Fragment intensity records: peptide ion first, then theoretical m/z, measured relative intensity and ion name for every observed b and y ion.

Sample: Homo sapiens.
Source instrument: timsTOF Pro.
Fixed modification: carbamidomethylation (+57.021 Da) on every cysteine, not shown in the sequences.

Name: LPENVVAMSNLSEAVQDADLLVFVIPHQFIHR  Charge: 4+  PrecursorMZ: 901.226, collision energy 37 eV
(467.754,70) "y7²⁺"
(524.296,58) "y8²⁺"
(553.298,39) "b5"
(647.364,14) "y10²⁺"
(652.366,57) "b6"
(696.899,38) "y11²⁺"
(700.389,79) "y5"
(723.404,32) "b7"
(809.983,70) "y13²⁺"
(854.444,66) "b8"
(867.496,100) "y14²⁺"
(903.015,75) "y15²⁺"
(934.501,64) "y7"
(941.476,29) "b9"
(960.528,31) "y16²⁺"
(1024.557,87) "y17²⁺"
(1047.585,13) "y8"
(1055.519,27) "b10"
(1074.092,93) "y18²⁺"
(1109.610,31) "y19²⁺"
(1146.653,13) "y9"
(1168.603,45) "b11"
(1174.131,49) "y20²⁺"
(1217.647,66) "y21²⁺"
(1255.635,47) "b12"
(1293.721,12) "y10"
(1455.715,48) "b14"

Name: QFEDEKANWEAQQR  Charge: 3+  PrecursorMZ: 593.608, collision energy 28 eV
(303.178,14) "y2"
(409.201,20) "y6²⁺"
(431.236,21) "y3"
(502.273,100) "y4"
(520.204,11) "b4"
(565.789,16) "y9²⁺"
(630.310,20) "y10²⁺"
(631.316,45) "y5"
(649.246,4) "b5"
(674.794,25) "b11²⁺"
(687.823,18) "y11²⁺"
(752.345,15) "y12²⁺"
(817.395,15) "y6"
(825.879,10) "y13²⁺"
(848.378,4) "b7"
(931.438,16) "y7"
(1002.475,9) "y8"

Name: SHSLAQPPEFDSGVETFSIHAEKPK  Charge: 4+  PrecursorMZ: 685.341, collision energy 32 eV
(244.166,29) "y2"
(312.130,29) "b3"
(312.659,32) "b6²⁺"
(361.185,30) "b7²⁺"
(372.261,14) "y3"
(425.214,34) "b4"
(496.251,59) "b5"
(501.303,20) "y4"
(572.340,31) "y5"
(579.319,23) "y10²⁺"
(624.310,100) "b6"
(643.841,15) "y11²⁺"
(693.375,19) "y12²⁺"
(709.399,28) "y6"
(721.363,9) "b7"
(721.886,20) "y13²⁺"
(765.402,23) "y14²⁺"
(822.915,42) "y15²⁺"
(896.449,37) "y16²⁺"
(909.515,9) "y8"
(915.421,4) "b17²⁺"
(947.458,11) "b9"
(960.971,23) "y17²⁺"
(1009.497,28) "y18²⁺"
(1058.023,19) "y19²⁺"
(1157.631,5) "y10"
(1286.674,22) "y11"
(1296.585,9) "b12"
(1353.607,15) "b13"
(1529.796,12) "y14"

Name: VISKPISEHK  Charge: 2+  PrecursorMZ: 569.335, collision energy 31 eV
(284.172,56) "y2"
(300.192,38) "b3"
(413.214,100) "y3"
(500.246,50) "y4"
(613.330,78) "y5"
(710.383,100) "y6"
(838.478,9) "y7"
(854.498,34) "b8"
(925.510,58) "y8"
(991.557,35) "b9"

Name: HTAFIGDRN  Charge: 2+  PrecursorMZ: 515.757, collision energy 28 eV
(239.114,44) "b2"
(289.162,42) "y2"
(404.189,54) "y3"
(457.219,24) "b4"
(461.210,82) "y4"
(570.303,52) "b5"
(574.294,11) "y5"
(721.363,9) "y6"
(792.400,51) "y7"
(893.448,100) "y8"

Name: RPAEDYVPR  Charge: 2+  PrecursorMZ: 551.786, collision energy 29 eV
(254.161,21) "b2"
(534.303,100) "y4"
(569.268,33) "b5"
(649.330,44) "y5"
(732.331,33) "b6"
(831.400,9) "b7"
(849.410,25) "y7"
(928.452,16) "b8"
(946.463,52) "y8"

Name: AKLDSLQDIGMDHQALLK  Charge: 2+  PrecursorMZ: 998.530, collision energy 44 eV
(428.250,18) "b4"
(572.377,73) "y5"
(756.425,35) "b7"
(984.536,90) "b9"
(1125.609,35) "y10"
(1240.635,20) "y11"
(1287.625,71) "b12"
(1368.694,41) "y12"
(1568.810,100) "y14"
(1683.837,45) "y15"